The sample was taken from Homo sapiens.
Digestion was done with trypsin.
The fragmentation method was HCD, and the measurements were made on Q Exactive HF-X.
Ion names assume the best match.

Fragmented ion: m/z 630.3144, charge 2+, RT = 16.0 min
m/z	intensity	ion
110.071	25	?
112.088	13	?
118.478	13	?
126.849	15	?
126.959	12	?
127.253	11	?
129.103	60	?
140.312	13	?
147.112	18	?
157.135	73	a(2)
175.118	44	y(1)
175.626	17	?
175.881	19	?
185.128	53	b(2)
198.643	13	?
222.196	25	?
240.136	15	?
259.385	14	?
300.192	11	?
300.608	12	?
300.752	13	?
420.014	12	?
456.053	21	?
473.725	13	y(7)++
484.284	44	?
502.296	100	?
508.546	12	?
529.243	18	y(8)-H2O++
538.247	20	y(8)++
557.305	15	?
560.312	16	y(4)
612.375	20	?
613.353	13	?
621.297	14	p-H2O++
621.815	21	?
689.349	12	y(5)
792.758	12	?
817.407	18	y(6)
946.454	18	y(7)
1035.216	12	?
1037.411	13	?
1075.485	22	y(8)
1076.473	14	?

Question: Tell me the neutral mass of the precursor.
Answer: The calculation (m/z − 1.00728) × 2 returns 1258.614 Da.

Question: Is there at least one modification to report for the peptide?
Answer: No modification to report.

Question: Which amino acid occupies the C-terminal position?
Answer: Arginine, R.

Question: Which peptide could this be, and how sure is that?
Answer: ALEEQEKQER
How sure: very high

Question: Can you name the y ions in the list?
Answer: y1, y4, y5, y6, y7 and y8.

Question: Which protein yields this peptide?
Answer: ADP-ribosylation factor-like protein 13B (ARL13B, Q3SXY8), residues 210 to 219.